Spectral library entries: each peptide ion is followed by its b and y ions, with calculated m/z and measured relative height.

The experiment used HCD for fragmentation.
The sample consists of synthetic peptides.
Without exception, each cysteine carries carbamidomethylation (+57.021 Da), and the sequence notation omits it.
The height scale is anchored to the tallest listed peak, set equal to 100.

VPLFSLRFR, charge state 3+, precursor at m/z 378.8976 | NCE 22
197.128 <2> b2
413.240 <14> y6++
469.782 <35> y7++
518.309 <100> y8++

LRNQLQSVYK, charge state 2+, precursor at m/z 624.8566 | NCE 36
147.113 <89> y1
270.192 <5> b2
310.176 <100> y2
313.193 <5> b5++
377.222 <5> b6++
384.235 <3> b3
409.245 <13> y3
420.738 <16> b7++
496.277 <17> y4
512.294 <21> b4
624.335 <14> y5
753.437 <36> b6
840.469 <81> b7
939.537 <87> b8
1102.600 <30> b9

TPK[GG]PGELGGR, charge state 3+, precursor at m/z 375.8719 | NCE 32
175.119 <36> y1
199.108 <5> b2
201.627 <3> y4++
232.140 <8> y2
289.162 <100> y3
343.185 <3> y7++
402.246 <42> y4
441.246 <25> b3
512.780 <2> y9++
531.289 <6> y5
588.310 <7> y6
595.320 <4> b5
685.363 <37> y7
724.362 <8> b6

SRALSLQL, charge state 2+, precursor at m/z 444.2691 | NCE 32
132.102 <32> y1
258.150 <3> b5++
260.160 <6> y2
314.692 <3> b6++
315.178 <4> b3
428.262 <16> b4
515.294 <100> b5
628.378 <93> b6
756.436 <42> b7

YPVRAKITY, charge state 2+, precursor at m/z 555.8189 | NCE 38
182.081 <79> y1
261.123 <10> b2
283.129 <72> y2
358.216 <9> b6++
414.758 <21> b7++
465.282 <17> b8++
474.287 <31> y8++
516.293 <14> b4
524.308 <3> y4
587.330 <8> b5
715.425 <100> b6
751.446 <5> y6
828.509 <29> b7
850.515 <23> y7
929.557 <9> b8
947.567 <62> y8

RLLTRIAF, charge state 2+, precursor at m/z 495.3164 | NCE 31
166.086 <69> y1
237.123 <53> y2
270.192 <8> b2
320.716 <84> b5++
377.258 <28> b6++
383.277 <22> b3
412.777 <100> b7++
484.324 <10> b4
607.356 <18> y5
720.440 <57> y6
833.524 <83> y7

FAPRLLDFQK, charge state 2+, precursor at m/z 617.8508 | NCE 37
147.113 <25> y1
219.113 <9> b2
275.171 <4> y2
422.240 <10> y3
472.267 <7> b4
508.798 <7> y8++
537.267 <2> y4
544.317 <2> y9++
585.351 <3> b5
650.351 <1> y5
698.435 <7> b6
813.462 <100> b7
960.530 <18> b8
1016.589 <9> y8
1087.626 <1> y9
1088.589 <11> b9

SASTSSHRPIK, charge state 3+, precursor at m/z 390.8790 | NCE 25
147.113 <8> y1
159.076 <22> b2
325.708 <2> y5++
357.250 <4> y3
369.224 <2> y6++
412.741 <11> y7++
463.264 <12> y8++
506.780 <100> y9++
513.351 <2> y4
542.299 <17> y10++
650.410 <2> y5
737.442 <2> y6
824.474 <6> y7

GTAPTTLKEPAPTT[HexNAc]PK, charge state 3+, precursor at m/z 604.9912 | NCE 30
147.113 <7> y1
159.076 <38> b2
230.114 <7> b3
244.166 <100> y2
327.166 <6> b4
373.700 <6> y5++
450.245 <3> b9++
457.745 <15> y7++
498.772 <2> b10++
534.290 <2> b11++
586.314 <5> y9++
642.856 <31> y10++
693.380 <16> y11++
743.904 <21> y12++
746.393 <73> y5
770.441 <5> b8
792.430 <77> y13++
817.430 <7> y6
827.949 <23> y14++
899.483 <31> b9
914.483 <44> y7
1043.526 <12> y8
1067.573 <14> b11
1171.620 <2> y9
1284.705 <7> y10

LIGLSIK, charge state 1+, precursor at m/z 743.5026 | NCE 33
147.113 <30> y1
227.175 <33> b2
260.197 <28> y2
284.197 <83> b3
347.229 <100> y3
397.281 <14> b4
460.313 <18> y4
484.313 <43> b5
517.334 <100> y5
597.397 <8> b6
630.419 <22> y6

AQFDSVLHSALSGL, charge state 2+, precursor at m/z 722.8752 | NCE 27
132.102 <19> y1
189.123 <31> y2
200.103 <100> b2
276.155 <51> y3
347.171 <11> b3
389.239 <11> y4
460.277 <1> y5
462.198 <6> b4
493.241 <2> b9++
528.759 <9> b10++
547.309 <3> y6
549.230 <3> b5
585.301 <10> b11++
623.327 <5> y12++
628.817 <13> b12++
657.328 <7> b13++
684.367 <14> y7
687.357 <3> y13++
761.383 <2> b7
797.452 <14> y8
896.520 <6> y9
898.442 <6> b8
983.552 <13> y10
985.474 <5> b9
1056.511 <22> b10
1098.579 <23> y11
1169.595 <44> b11
1245.647 <62> y12
1256.627 <7> b12
1313.648 <5> b13